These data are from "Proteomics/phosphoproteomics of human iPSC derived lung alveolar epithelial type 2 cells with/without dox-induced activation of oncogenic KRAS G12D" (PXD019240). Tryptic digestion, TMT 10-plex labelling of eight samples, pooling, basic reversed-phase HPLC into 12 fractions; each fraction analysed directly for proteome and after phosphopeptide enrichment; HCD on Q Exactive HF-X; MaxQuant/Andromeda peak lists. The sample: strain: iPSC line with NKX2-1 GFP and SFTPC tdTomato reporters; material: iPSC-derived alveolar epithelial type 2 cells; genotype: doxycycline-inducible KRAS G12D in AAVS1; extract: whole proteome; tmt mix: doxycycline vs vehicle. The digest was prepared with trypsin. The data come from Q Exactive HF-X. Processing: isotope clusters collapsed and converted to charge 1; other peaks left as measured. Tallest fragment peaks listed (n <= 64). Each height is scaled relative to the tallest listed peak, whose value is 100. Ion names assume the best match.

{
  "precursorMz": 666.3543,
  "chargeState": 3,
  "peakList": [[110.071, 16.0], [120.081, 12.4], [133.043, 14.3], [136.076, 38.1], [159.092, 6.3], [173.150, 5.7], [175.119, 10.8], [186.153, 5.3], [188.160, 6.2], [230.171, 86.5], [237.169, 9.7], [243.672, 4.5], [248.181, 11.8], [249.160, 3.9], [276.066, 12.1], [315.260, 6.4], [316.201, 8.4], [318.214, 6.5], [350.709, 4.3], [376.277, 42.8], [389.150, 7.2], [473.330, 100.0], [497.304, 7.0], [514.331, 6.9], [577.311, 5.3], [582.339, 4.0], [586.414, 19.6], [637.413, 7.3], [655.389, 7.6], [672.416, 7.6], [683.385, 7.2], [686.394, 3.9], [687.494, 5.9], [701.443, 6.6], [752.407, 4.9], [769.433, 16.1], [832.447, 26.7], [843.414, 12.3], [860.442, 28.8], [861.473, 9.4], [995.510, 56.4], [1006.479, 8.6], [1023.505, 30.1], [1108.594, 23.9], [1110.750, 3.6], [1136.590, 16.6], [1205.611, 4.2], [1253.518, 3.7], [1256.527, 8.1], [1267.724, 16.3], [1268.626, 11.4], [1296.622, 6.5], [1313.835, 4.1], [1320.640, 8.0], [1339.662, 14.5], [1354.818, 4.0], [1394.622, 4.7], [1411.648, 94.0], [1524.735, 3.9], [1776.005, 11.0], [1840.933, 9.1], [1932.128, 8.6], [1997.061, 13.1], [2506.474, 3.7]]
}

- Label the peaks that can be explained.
  376.277: y1 +K[TMT6plex] | 473.330: y2 +P | 237.169: y2++ | 586.414: y3 +L | 701.443: y4 +D | 861.473: y5 +C[Carbamidomethyl] | 514.331: b2 +[TMT6plex]-RQ | 350.709: b3++ +W | 860.442: b4 +C[Carbamidomethyl] | 1023.505: b5 +Y | 1136.590: b6 +L | 1296.622: b7 +C[Carbamidomethyl] | 1411.648: b8 +D | 1524.735: b9 +L | 497.304: b2-NH3 | 683.385: b3-NH3 | 843.414: b4-NH3 | 1006.479: b5-NH3 | 1394.622: b8-NH3 | 672.416: a3 | 832.447: a4 | 995.510: a5 | 1108.594: a6 | 1268.626: a7 | 1997.061: precursor | 276.066: internal C[Carbamidomethyl]D | 389.150: internal LC[Carbamidomethyl]D | 133.043: immonium C(cam) | 136.076: immonium Y | 159.092: immonium W | 230.171: cleaved tag

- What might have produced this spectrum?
  [TMT6plex]-RQWC[Carbamidomethyl]YLC[Carbamidomethyl]DLPK[TMT6plex]
Confidence in the match: confident, 99%

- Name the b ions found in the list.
  b2, b3, b4, b5, b6, b7, b8 and b9.

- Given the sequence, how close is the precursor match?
  That is an error of -0.9 ppm, since the calculated m/z is 666.3549.

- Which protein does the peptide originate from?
  Interferon regulatory factor 2-binding protein 1 (IRF2BP1, Q8IU81), residues 9 to 19.

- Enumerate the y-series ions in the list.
  y1, y2, y3, y4 and y5.